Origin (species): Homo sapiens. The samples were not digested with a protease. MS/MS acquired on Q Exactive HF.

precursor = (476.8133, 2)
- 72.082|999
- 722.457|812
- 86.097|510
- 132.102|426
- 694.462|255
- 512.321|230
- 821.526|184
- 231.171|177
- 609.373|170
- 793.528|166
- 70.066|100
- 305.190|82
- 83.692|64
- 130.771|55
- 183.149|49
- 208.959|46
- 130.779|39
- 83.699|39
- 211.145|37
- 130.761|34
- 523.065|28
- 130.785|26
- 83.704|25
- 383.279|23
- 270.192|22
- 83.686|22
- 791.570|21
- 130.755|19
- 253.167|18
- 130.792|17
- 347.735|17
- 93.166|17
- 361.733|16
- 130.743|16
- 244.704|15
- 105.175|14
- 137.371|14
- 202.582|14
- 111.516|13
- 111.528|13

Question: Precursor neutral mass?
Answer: Take the m/z, subtract 1.00728, multiply what remains by 2, and you get 951.612 Da.

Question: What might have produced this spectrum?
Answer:
#1 LRLEPLVL	very high

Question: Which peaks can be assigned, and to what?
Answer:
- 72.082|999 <Imm-V>
- 722.457|812 <b6>
- 86.097|510 <Imm-L/I>
- 132.102|426 <y1>
- 694.462|255 <a6>
- 512.321|230 <b4>
- 821.526|184 <b7>
- 231.171|177 <y2>
- 609.373|170 <b5>
- 793.528|166 <a7>
- 70.066|100 <Imm-P>
- 305.190|82 <b5^2>
- 83.692|64 <?>
- 130.771|55 <?>
- 183.149|49 <int(PL-CO)>
- 208.959|46 <?>
- 130.779|39 <?>
- 83.699|39 <?>
- 211.145|37 <int(PL)>
- 130.761|34 <?>
- 523.065|28 <?>
- 130.785|26 <?>
- 83.704|25 <?>
- 383.279|23 <b3>
- 270.192|22 <b2>
- 83.686|22 <?>
- 791.570|21 <?>
- 130.755|19 <?>
- 253.167|18 <b2-NH3>
- 130.792|17 <?>
- 347.735|17 <?>
- 93.166|17 <?>
- 361.733|16 <b6^2>
- 130.743|16 <?>
- 244.704|15 <?>
- 105.175|14 <?>
- 137.371|14 <?>
- 202.582|14 <?>
- 111.516|13 <?>
- 111.528|13 <?>

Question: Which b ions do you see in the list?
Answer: b2, b3, b4, b5, b6 and b7.